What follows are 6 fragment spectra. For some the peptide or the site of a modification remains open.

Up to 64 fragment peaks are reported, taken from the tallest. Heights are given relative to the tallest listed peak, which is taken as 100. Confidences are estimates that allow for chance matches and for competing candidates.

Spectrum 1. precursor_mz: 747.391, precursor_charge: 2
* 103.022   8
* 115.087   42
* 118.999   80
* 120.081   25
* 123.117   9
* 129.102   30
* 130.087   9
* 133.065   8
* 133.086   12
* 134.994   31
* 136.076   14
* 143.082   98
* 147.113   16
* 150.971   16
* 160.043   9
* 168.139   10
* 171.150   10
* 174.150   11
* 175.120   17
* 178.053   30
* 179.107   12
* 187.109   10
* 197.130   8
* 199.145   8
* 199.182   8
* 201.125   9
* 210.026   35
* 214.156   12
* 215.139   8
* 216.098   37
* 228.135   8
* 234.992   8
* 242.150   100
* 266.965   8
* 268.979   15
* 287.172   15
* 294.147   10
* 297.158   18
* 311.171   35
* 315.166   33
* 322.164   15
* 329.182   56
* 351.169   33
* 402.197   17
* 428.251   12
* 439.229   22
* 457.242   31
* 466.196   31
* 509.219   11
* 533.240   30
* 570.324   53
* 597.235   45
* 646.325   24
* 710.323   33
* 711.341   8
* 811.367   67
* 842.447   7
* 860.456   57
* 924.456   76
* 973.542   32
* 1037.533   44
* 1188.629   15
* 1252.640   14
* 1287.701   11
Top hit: (+42.01)-MLLGILTSNTC(+57.02)TK
Chance of being right: 0.90
Also possible: -
Source protein: Uncharacterized protein (CHLRE_17g719750v5, A0A2K3CQ65) | Organism: Chlamydomonas reinhardtii
Peak identities: 147.113 [y1], 710.323 [y6], 811.367 [y7], 924.456 [y8], 1037.533 [y9], 457.242 [b4], 570.324 [b5], 129.102 [y1-H2O], 130.087 [y1-NH3], 439.229 [b4-H2O]

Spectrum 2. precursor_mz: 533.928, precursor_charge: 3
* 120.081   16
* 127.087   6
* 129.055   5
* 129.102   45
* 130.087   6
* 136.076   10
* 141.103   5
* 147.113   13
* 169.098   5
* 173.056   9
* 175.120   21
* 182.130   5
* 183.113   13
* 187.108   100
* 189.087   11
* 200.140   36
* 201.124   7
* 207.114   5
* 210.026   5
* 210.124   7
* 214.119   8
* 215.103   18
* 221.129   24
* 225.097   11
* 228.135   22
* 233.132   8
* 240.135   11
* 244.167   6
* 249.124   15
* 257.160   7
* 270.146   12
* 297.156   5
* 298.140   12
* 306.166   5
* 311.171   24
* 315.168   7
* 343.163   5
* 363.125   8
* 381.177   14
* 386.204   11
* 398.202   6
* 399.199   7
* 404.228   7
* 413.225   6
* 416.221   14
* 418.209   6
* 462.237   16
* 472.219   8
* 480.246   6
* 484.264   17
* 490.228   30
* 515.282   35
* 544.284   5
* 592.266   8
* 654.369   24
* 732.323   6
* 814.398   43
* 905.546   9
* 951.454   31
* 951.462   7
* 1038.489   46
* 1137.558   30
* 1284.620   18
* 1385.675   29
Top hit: DVTFVSHC(+57.02)GIAHTR
Chance of being right: 0.99
Also possible: -
Source protein: Glutamine--fructose-6-phosphate aminotransferase [isomerizing] (GFA1, P14742) | Organism: Saccharomyces cerevisiae
Peak identities: 175.120 [y1], 413.225 [y3], 207.114 [y3++], 484.264 [y4], 654.369 [y6], 814.398 [y7], 951.454 [y8], 1038.489 [y9], 1137.558 [y10], 1284.620 [y11], 1385.675 [y12], 215.103 [b2], 298.140 [b3-H2O], 544.284 [b5-H2O], 187.108 [a2], 183.113 [VT-H2O internal], 201.124 [VT internal], 221.129 [TF-CO internal], 225.097 [SH internal], 249.124 [TF internal], 120.081 [imm(F)]

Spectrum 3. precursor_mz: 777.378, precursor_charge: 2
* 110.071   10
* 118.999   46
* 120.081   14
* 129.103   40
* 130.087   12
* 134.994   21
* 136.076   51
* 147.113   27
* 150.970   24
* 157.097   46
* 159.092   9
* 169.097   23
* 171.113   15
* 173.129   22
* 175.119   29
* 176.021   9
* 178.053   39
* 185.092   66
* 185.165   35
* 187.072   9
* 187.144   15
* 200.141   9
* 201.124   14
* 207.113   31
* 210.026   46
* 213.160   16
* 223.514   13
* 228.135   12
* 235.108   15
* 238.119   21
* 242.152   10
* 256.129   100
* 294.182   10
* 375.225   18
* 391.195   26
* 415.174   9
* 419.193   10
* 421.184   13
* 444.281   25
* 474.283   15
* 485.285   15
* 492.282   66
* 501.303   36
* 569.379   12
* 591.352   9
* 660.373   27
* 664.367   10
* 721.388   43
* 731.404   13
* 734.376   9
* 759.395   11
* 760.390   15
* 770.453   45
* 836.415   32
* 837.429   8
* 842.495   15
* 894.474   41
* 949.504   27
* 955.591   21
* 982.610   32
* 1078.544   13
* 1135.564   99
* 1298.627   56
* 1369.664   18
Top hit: SPAYGEIDGYGPSIK
Chance of being right: 0.99
Also possible: -
Source protein: Methylenetetrahydrofolate reductase 1 (MET12, P46151) | Organism: Saccharomyces cerevisiae
Peak identities: 147.113 [y1], 444.281 [y4], 501.303 [y5], 664.367 [y6], 721.388 [y7], 836.415 [y8], 949.504 [y9], 1078.544 [y10], 1135.564 [y11], 1298.627 [y12], 1369.664 [y13], 185.092 [b2], 256.129 [b3], 419.193 [b4], 129.103 [y1-H2O], 130.087 [y1-NH3], 238.119 [b3-H2O], 157.097 [a2], 228.135 [a3], 391.195 [a4], 169.097 [PA internal], 173.129 [SI-CO internal], 187.072 [GE internal], 201.124 [SI internal], 207.113 [AY-CO internal], 235.108 [AY internal], 136.076 [imm(Y)]

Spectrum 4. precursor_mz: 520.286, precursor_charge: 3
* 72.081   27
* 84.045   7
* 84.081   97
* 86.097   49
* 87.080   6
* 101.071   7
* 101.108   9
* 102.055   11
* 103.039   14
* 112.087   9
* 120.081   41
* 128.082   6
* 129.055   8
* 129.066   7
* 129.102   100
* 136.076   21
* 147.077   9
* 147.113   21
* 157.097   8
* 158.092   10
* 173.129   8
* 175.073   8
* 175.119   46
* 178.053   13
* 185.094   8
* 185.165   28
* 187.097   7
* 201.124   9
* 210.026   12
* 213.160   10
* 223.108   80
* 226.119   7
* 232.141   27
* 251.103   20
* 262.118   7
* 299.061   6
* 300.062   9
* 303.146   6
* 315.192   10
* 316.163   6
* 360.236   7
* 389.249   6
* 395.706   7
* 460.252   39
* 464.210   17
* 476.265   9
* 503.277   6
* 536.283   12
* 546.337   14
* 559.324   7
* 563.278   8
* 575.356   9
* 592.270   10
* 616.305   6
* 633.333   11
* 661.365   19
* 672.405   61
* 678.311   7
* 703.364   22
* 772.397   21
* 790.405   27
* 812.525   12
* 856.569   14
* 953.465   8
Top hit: SSSKIEAPSPSVNKK
Chance of being right: 0.99
Also possible: -
Source protein: Nucleolar protein NET1 (NET1, P47035) | Organism: Saccharomyces cerevisiae
Peak identities: 147.113 [y1], 389.249 [y3], 575.356 [y5], 672.405 [y6], 175.073 [b2], 503.277 [b5], 703.364 [b7], 129.102 [y1-H2O], 147.077 [a2], 72.081 [imm(V)], 84.045 [imm(E-H2O)], 84.081 [imm(K-NH3)], 86.097 [imm(L/I)], 101.108 [imm(K)], 102.055 [imm(E)]

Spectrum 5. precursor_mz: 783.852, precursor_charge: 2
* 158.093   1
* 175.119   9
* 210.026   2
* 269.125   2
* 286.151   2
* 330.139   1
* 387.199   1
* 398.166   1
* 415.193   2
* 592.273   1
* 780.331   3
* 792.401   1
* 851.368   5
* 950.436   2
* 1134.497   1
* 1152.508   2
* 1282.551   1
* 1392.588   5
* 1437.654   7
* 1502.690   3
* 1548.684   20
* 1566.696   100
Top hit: REEAAWDGGHGPER
Chance of being right: 0.60
Also possible: -
Peak identities: 175.119 [y1], 1152.508 [y11], 286.151 [b2], 415.193 [b3], 1392.588 [b13], 158.093 [y1-NH3], 1134.497 [y11-H2O], 269.125 [b2-NH3], 398.166 [b3-NH3], 387.199 [a3], 1566.696 [prec]

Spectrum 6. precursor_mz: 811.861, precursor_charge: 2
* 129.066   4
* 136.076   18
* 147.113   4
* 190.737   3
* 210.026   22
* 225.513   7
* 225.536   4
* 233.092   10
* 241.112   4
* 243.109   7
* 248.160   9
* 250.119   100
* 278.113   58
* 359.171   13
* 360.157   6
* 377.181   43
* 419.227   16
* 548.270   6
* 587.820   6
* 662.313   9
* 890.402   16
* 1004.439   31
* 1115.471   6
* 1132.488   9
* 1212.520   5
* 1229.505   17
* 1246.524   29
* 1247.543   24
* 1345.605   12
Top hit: NYVNQNNNNEGNTK
Chance of being right: 0.99
Also possible: -
Source protein: Ras-like protein 1 (RAS1, P01119) | Organism: Saccharomyces cerevisiae
Peak identities: 147.113 [y1], 248.160 [y2], 419.227 [y4], 548.270 [y5], 662.313 [y6], 890.402 [y8], 1004.439 [y9], 1132.488 [y10], 1246.524 [y11], 1345.605 [y12], 278.113 [b2], 377.181 [b3], 1115.471 [y10-NH3], 1229.505 [y11-NH3], 359.171 [b3-H2O], 360.157 [b3-NH3], 250.119 [a2], 243.109 [NQ internal], 136.076 [imm(Y)]

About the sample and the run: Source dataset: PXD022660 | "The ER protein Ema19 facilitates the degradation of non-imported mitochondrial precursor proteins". Species in the dataset: Chlamydomonas reinhardtii and Saccharomyces cerevisiae. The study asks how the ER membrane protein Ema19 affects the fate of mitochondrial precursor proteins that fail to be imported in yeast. Protein digestion was performed with trypsin. Instrument for these spectra: Q Exactive HF. Charge deconvolution was applied to those fragments whose charge was readable.